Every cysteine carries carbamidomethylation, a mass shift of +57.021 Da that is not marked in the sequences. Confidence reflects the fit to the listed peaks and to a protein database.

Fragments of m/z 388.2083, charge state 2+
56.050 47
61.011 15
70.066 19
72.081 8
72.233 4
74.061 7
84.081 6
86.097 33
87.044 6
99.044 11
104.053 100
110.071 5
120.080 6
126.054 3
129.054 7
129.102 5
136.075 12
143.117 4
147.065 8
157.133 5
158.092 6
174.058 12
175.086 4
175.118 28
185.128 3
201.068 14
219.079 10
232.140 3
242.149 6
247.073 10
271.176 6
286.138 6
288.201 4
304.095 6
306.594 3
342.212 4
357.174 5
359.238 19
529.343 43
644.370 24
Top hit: MDGLAIR (prob. 99%)
Chemical formula: C32H58N10O10S | Precursor error: -4.8 ppm | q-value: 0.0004 | Source protein: Glyceraldehyde-3-phosphate dehydrogenase (gapA, A0A0K2G8Y1) | Taxon: Nitrospira moscoviensis | Measured neutral mass: 774.402 Da | Residues the ladder does not order: none
Fragment annotation:
- 86.097: L/I immonium
- 104.053: M immonium
- 157.133: int(LA-CO)
- 158.092: y1-NH3
- 175.118: y1
- 185.128: int(LA)
- 219.079: a2
- 242.149: int(GLA)
- 247.073: b2
- 271.176: y2-NH3
- 286.138: int(DGL)
- 288.201: y2
- 304.095: b3
- 342.212: y3-NH3
- 357.174: int(DGLA)
- 359.238: y3
- 529.343: y5
- 644.370: y6

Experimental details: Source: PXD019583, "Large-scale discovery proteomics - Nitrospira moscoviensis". Sampled organism(s): Nitrospira moscoviensis. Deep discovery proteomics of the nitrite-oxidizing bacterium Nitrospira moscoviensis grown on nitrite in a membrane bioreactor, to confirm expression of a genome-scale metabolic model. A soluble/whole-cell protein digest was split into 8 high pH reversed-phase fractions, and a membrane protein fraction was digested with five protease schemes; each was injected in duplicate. Conditions of this sample: run type: fraction series; strain: M-1; genome: NZ_CP011801.1; material: cells; medium: NOB mineral salts medium with nitrite; setting: membrane bioreactor, steady state; extract: soluble protein fraction, high pH reversed-phase fractionated; fraction: high pH fraction 3. Proteins were subjected to digestion with trypsin. Spectra were acquired on Q Exactive.